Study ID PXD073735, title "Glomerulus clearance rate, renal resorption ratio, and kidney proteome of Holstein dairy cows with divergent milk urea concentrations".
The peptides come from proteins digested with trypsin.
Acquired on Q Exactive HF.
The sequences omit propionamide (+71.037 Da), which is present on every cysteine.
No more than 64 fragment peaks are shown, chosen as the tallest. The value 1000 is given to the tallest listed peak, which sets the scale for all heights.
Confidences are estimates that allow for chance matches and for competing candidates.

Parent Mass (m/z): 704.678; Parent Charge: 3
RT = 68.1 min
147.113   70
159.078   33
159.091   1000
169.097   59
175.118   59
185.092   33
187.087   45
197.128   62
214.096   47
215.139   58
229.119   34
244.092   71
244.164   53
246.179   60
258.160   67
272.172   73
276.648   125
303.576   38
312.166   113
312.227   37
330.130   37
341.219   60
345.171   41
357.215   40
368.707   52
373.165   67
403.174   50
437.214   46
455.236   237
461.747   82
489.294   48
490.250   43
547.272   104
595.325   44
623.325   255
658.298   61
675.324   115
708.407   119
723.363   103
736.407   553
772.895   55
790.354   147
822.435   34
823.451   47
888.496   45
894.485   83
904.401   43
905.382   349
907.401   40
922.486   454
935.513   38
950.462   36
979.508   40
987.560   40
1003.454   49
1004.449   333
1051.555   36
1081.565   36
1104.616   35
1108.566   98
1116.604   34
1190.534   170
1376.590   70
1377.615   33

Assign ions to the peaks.
mz,ion
147.113,y1 +K
246.179,y2 +V
490.250,y4 +DE
547.272,y5 +G
675.324,y6 +Q
790.354,y7 +D
905.382,y8 +N[Deamidated]
1004.449,y9 +V
1190.534,y10 +W
455.236,b4
276.648,b5^2 +P
623.325,b6 +A
312.166,b6^2
736.407,b7 +L
368.707,b7^2
922.486,b8 +W
461.747,b8^2
1108.566,b9 +W
357.215,y3-18
658.298,y6-17
595.325,a6
169.097,int. PA
185.092,int. SP
229.119,int. EV
244.092,int. DQ
330.130,int. VN[Deamidated]D
345.171,int. WW-28
373.165,int. WW
159.091,W immonium

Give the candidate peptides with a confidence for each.
RSPNPALWWVN[Deamidated]DQGDEVK
Conf.: 99%
Other contenders: n/a

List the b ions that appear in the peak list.
b4, b5, b6, b7, b8 and b9.